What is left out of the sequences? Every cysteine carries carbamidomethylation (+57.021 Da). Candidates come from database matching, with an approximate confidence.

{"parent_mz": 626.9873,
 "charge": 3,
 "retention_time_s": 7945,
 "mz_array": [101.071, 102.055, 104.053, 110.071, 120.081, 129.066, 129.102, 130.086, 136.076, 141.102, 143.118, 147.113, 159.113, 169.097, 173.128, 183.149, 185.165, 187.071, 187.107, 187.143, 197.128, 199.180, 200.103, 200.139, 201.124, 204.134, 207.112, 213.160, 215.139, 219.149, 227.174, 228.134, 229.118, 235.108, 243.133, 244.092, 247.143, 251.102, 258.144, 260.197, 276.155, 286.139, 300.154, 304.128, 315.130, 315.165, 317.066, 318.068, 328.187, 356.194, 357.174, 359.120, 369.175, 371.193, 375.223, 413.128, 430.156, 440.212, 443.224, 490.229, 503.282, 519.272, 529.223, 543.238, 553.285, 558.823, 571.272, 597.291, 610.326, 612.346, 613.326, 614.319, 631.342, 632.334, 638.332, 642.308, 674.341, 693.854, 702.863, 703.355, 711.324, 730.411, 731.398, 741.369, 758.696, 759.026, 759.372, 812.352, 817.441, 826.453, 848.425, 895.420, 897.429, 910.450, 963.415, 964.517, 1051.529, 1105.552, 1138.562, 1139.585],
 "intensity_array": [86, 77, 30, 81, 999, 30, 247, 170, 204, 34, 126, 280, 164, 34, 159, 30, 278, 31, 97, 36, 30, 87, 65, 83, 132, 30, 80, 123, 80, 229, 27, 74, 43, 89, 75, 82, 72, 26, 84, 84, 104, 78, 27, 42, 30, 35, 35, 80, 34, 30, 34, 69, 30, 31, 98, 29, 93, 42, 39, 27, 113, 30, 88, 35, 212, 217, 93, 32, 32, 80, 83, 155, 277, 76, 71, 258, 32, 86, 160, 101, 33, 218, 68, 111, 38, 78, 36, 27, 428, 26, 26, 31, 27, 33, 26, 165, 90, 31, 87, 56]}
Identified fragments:
ion	m/z
y1	147.113
y2	276.155
y3	375.223
y4	503.282
y5	631.342
y6	730.411
y7	817.441
y8	964.517
y9	1051.529
y10	1138.562
b2	213.160
b3	328.187
b5	571.272
b6	642.308
b7	741.369
y1-18	129.102
y1-17	130.086
y2-18	258.144
y5-18	613.326
y5-17	614.319
y11-18^2+	610.326
y13-18^2+	703.355
b9-18	897.429
a2	185.165
int(VS-28)	159.113
int(VS-18)	169.097
int(DA)	187.071
int(VS)	187.107
int(VQ-28)	200.139
int(LD-28)	201.124
int(SF-28)	207.112
int(VQ)	228.134
int(LD)	229.118
int(SF)	235.108
int(DQ)	244.092
int(DAV)	286.139
int(QDA)	315.130
int(SVQ)	315.165
int(VQQ)	356.194
int(LDQ)	357.174
int(DQD)	359.120
int(DQDA)	430.156
int(SVQQ)	443.224
imm. Q	101.071
imm. E	102.055
imm. F	120.081
Proposed sequence: VLDQDAVSSFSVQQVEK
Confidence: confident, 99%
Monoisotopic mass: 1877.9371 Da | Intensity explained: 64% | Bond coverage: 14 of 16 | From protein: PH and SEC7 domain-containing protein 3 (PSD3, Q9NYI0) | Organism: Homo sapiens

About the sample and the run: Organism: Homo sapiens. The sample: material: colorectal tissue, microdissected cells (FFPE); clinical group: adenoma. Protein digestion was performed with trypsin. The method of fragmentation was HCD.